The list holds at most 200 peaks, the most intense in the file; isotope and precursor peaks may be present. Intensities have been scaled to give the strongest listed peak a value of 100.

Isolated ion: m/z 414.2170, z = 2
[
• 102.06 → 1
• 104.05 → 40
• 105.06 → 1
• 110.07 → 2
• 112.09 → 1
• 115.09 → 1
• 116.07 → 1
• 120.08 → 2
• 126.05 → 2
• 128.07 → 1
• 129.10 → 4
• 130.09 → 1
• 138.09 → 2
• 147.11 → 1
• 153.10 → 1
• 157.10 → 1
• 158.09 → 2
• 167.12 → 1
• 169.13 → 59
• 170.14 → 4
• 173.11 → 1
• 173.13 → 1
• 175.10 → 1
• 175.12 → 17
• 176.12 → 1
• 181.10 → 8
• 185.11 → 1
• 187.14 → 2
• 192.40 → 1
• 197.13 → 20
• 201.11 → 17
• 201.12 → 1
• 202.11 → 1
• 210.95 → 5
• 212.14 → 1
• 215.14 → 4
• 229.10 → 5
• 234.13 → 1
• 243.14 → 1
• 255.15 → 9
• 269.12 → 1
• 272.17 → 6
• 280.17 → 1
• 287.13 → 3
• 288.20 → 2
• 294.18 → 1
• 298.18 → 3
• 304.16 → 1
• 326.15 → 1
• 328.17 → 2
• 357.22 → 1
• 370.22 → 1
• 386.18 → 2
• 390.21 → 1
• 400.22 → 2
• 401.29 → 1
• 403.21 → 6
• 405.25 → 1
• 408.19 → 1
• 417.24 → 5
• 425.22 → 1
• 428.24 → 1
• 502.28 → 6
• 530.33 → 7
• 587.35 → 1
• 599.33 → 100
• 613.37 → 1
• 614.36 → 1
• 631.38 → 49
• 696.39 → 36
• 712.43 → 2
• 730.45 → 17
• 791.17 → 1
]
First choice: MPPVMPR
Assignment confidence: high
Modified residues: none | Mass error: +0.1 ppm | Intensity explained: 70% | Bonds covered: 6 of 6 | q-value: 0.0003 | Taxon: Bacillus subtilis | Neutral mass: 826.419 Da | Order not shown by the fragments: none
Assigned peaks: 175.12 is y1, 272.17 is y2, 403.21 is y3, 502.28 is y4, 599.33 is y5, 696.39 is y6, 229.10 is b2, 326.15 is b3, 425.22 is b4, 158.09 is y1-NH3, 255.15 is y2-NH3, 386.18 is y3-NH3, 243.14 is y4-NH3 2+, 201.11 is a2, 169.13 is internal PV-CO, 197.13 is internal PV, 294.18 is internal PPV, 328.17 is internal PVM, 104.05 is M immonium, 112.09 is R-NH3 immonium, 105.06 is M immonium M+1, 170.14 is internal PV-CO M+1, 176.12 is y1 M+1, 202.11 is a2 M+1

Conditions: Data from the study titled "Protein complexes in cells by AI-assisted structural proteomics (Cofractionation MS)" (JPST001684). This sample is of Bacillus subtilis subsp. subtilis str. 168 origin. Experimental condition: strain: 168. Digestion protease: trypsin. The experiment used Q Exactive as its mass spectrometer.